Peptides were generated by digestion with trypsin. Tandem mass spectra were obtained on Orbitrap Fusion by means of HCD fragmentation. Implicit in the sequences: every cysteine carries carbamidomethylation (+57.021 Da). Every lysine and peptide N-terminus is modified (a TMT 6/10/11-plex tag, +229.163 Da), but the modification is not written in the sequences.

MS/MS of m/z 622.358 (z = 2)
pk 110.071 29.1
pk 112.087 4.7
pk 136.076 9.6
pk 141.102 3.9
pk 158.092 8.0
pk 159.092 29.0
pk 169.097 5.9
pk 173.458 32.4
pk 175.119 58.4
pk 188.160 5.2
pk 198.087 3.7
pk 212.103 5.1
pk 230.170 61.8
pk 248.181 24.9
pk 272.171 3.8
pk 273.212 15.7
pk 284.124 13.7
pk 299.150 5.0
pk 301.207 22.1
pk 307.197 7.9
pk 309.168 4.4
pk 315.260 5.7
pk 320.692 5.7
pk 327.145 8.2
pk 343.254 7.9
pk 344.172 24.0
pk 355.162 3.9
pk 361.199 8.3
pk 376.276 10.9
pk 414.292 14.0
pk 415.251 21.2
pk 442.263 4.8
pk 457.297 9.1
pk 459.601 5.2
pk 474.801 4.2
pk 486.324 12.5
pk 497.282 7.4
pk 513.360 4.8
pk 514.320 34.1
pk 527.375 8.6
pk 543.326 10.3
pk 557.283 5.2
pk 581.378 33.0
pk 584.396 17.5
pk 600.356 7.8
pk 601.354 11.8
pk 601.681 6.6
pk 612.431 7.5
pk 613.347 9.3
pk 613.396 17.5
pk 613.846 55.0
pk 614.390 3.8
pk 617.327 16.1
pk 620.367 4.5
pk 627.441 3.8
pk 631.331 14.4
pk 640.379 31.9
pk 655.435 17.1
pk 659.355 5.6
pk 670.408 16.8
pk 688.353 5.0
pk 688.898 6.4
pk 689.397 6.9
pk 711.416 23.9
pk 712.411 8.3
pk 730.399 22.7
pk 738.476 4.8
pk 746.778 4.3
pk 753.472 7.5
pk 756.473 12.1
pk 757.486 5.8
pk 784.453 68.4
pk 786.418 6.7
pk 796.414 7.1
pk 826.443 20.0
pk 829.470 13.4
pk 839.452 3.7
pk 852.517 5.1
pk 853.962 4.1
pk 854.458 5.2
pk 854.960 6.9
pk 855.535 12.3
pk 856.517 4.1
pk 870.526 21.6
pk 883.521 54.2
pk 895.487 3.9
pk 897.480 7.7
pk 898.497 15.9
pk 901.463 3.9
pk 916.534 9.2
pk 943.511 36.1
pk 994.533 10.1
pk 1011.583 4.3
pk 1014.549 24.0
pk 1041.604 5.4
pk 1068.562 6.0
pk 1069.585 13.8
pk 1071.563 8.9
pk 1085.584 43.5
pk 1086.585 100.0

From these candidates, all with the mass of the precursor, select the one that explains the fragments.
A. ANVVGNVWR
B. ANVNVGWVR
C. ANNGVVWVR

Answer: A
Per candidate, the matched b and y ions number 12 for A, 9 for B and 7 for C.

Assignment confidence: high
Peak identities: 784.453 is b6 | 230.170 is intact tag | 175.119 is y1 | 613.846 is precursor-NH3 2+ | 883.521 is b7 | 943.511 is y8 | 514.320 is b3 | 159.092 is imm. W | 344.172 is y2-NH3 | 730.399 is y6 | 301.207 is b1 | 415.251 is b2 | 670.408 is b5 | 273.212 is a1 | 631.331 is y5 | 829.470 is y7 | 486.324 is a3 | 361.199 is y2 | 158.092 is y1-NH3 | 557.283 is y4-NH3 | 112.087 is imm. R-NH3